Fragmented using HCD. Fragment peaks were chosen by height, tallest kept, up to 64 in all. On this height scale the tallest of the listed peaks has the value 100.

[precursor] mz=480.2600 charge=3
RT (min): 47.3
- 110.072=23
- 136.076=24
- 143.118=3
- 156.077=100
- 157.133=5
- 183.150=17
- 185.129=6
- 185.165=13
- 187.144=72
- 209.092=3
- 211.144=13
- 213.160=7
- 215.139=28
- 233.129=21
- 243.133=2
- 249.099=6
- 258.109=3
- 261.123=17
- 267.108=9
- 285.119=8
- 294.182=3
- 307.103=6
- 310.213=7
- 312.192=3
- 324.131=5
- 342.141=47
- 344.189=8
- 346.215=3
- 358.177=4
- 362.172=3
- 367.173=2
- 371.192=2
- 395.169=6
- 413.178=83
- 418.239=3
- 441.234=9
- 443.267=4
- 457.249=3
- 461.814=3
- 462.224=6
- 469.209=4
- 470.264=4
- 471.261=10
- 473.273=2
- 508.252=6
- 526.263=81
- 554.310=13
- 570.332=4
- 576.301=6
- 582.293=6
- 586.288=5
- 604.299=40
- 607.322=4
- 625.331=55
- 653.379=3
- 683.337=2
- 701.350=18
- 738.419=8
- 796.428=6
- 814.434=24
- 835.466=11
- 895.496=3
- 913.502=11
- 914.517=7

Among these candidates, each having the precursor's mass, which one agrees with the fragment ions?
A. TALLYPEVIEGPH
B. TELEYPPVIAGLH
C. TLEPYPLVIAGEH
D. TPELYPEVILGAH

Candidate C. Matching the b and y ions to the spectrum gives 1 for A, 1 for B, 15 for C and 7 for D.

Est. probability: 90%
Matched peaks: Imm-H (110.072) | Imm-Y (136.076) | y1 (156.077) | int(IA-CO) (157.133) | int(PL-CO) (183.150) | int(IA) (185.129) | int(LV-CO) (185.165) | a2 (187.144) | int(PL) (211.144) | int(LV) (213.160) | b2 (215.139) | int(PY-CO) (233.129) | int(LE) (243.133) | int(AGE) (258.109) | int(PY) (261.123) | y2-H2O (267.108) | y2 (285.119) | int(PLV) (310.213) | y3-H2O (324.131) | y3 (342.141) | int(PYP) (358.177) | int(IAGE) (371.192) | y4-H2O (395.169) | y4 (413.178) | y8(2+) (418.239) | b4 (441.234) | int(PYPL) (471.261) | int(YPLV) (473.273) | y5-H2O (508.252) | y5 (526.263) | int(PYPLV) (570.332) | a5 (576.301) | b5-H2O (586.288) | b5 (604.299) | y6-H2O (607.322) | y6 (625.331) | b6-H2O (683.337) | b6 (701.350) | y7 (738.419) | b7-H2O (796.428) | b7 (814.434) | y8 (835.466) | b8-H2O (895.496) | b8 (913.502)